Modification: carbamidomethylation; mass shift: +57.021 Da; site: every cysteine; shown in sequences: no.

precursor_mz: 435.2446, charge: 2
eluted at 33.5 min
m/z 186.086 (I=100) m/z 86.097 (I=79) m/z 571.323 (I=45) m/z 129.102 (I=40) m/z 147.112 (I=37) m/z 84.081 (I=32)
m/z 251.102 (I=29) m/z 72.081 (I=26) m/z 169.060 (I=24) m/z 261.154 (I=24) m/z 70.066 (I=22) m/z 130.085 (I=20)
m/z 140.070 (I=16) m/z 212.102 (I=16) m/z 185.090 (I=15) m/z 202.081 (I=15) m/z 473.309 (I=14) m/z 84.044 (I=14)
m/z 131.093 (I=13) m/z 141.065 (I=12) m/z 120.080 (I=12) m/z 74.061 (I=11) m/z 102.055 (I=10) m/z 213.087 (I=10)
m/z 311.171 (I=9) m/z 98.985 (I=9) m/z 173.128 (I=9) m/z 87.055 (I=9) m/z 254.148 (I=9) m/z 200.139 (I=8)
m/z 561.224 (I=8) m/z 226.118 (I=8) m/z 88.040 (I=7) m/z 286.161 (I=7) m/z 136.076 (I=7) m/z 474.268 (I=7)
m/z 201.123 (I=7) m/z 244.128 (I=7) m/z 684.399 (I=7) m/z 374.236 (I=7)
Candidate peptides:
  ANLPNVNK - 99%
Formula: C37H64N12O12
Precursor error: -2.3 ppm
Bond coverage: 5 of 7
Neutral mass: 868.475 Da
Matched peaks:
ion	m/z
y1	147.112
y2	261.154
y4	474.268
y5	571.323
y5 2+	286.161
y6	684.399
b2	186.086
y1-H2O	129.102
y1-NH3	130.085
y2-NH3	244.128
b2-NH3	169.060
int(PN)	212.102
int(PNV)	311.171
Imm-P	70.066
Imm-V	72.081
Imm-K-NH3	84.081
Imm-L/I	86.097
Imm-N	87.055

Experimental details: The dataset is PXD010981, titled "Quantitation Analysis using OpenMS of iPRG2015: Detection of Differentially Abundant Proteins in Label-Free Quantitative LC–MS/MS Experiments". Source organism: Saccharomyces cerevisiae. Yeast tryptic digest (200 ng) spiked with six protein digests; reduced, iodoacetamide-alkylated, trypsin digested; 110 min C18 nanoLC gradient on Easy-nLC 1000; Q Exactive DDA top-10 HCD, profile mode. Sample details: strain: S288c (ATCC 204508); material: tryptic digest of whole cells with spiked-in protein digests; spike-in mixture: sample 1. Peptides were generated by digestion with trypsin. The instrument was Q Exactive, and the fragmentation method was HCD.